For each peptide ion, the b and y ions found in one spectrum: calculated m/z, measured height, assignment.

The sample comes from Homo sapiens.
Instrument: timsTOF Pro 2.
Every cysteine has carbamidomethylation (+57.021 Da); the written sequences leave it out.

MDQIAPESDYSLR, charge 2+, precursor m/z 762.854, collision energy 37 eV
MZ=375.133|INT=87 b3
MZ=375.235|INT=15 y3
MZ=488.217|INT=25 b4
MZ=538.298|INT=27 y4
MZ=559.254|INT=100 b5
MZ=653.325|INT=19 y5
MZ=656.307|INT=40 b6
MZ=740.357|INT=30 y6
MZ=869.400|INT=30 y7
MZ=966.453|INT=77 y8
MZ=1037.490|INT=42 y9
MZ=1150.574|INT=33 y10

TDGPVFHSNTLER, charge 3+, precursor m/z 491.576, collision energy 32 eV
MZ=217.082|INT=100 b2
MZ=502.251|INT=86 y8(2+)
MZ=632.336|INT=76 y5
MZ=719.368|INT=83 y6
MZ=754.352|INT=21 b7
MZ=856.427|INT=92 y7

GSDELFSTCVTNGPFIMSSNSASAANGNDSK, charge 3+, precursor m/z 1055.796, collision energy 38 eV
MZ=349.172|INT=54 y3
MZ=502.214|INT=33 b5
MZ=520.236|INT=45 y5
MZ=634.279|INT=100 y6
MZ=649.283|INT=36 b6
MZ=655.284|INT=57 y14(2+)
MZ=705.316|INT=47 y7
MZ=736.315|INT=46 b7
MZ=776.353|INT=74 y8
MZ=777.347|INT=75 y16(2+)
MZ=837.362|INT=38 b8
MZ=863.385|INT=67 y9
MZ=934.422|INT=71 y10
MZ=984.939|INT=62 y20(2+)
MZ=1021.454|INT=33 y11
MZ=1035.463|INT=35 y21(2+)
MZ=1096.462|INT=44 b10
MZ=1165.013|INT=36 y23(2+)
MZ=1215.537|INT=26 y24(2+)
MZ=1222.529|INT=49 y13
MZ=1259.053|INT=52 y25(2+)
MZ=1311.552|INT=58 b12
MZ=1332.587|INT=67 y26(2+)

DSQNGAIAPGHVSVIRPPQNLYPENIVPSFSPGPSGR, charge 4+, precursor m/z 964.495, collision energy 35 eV
MZ=445.168|INT=39 b4
MZ=473.247|INT=21 y5
MZ=494.746|INT=100 y10(2+)
MZ=544.280|INT=19 y11(2+)
MZ=570.299|INT=47 y6
MZ=573.226|INT=29 b6
MZ=988.485|INT=49 y10
MZ=1158.098|INT=37 b22(2+)
MZ=1271.146|INT=31 b24(2+)
MZ=1328.167|INT=15 b25(2+)
MZ=1384.709|INT=15 b26(2+)
MZ=1434.244|INT=36 b27(2+)

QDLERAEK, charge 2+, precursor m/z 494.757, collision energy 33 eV
MZ=244.093|INT=100 b2
MZ=347.193|INT=71 y3
MZ=357.177|INT=73 b3
MZ=486.219|INT=74 b4
MZ=503.294|INT=80 y4
MZ=632.336|INT=48 y5
MZ=713.358|INT=44 b6
MZ=745.420|INT=55 y6

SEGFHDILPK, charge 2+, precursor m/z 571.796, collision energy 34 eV
MZ=244.166|INT=57 y2
MZ=274.103|INT=39 b3
MZ=585.361|INT=42 y5
MZ=673.258|INT=40 b6
MZ=786.342|INT=34 b7
MZ=899.426|INT=7 b8
MZ=926.509|INT=100 y8

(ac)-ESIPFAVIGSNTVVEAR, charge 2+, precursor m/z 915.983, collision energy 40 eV
MZ=246.156|INT=100 y2
MZ=474.267|INT=25 y4
MZ=573.336|INT=84 y5
MZ=674.383|INT=53 y6
MZ=788.426|INT=60 y7
MZ=1043.541|INT=35 b10
MZ=1045.564|INT=49 y10
MZ=1144.632|INT=65 y11

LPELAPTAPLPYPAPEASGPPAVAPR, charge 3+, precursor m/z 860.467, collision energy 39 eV
MZ=272.172|INT=59 y2
MZ=340.187|INT=100 b3
MZ=354.214|INT=51 y7(2+)
MZ=461.759|INT=89 y10(2+)
MZ=513.314|INT=60 y5
MZ=524.308|INT=40 b5
MZ=574.807|INT=82 y12(2+)
MZ=610.367|INT=18 y6
MZ=658.852|INT=33 y14(2+)
MZ=707.420|INT=48 y7
MZ=764.441|INT=31 y8
MZ=793.445|INT=58 b8
MZ=845.452|INT=60 y17(2+)
MZ=851.473|INT=39 y9
MZ=922.510|INT=30 y10
MZ=1003.582|INT=68 b10
MZ=1028.547|INT=22 y21(2+)
MZ=1120.607|INT=19 y23(2+)
MZ=1219.643|INT=22 y13
MZ=1263.698|INT=68 b12
MZ=1316.696|INT=34 y14
MZ=1431.788|INT=51 b14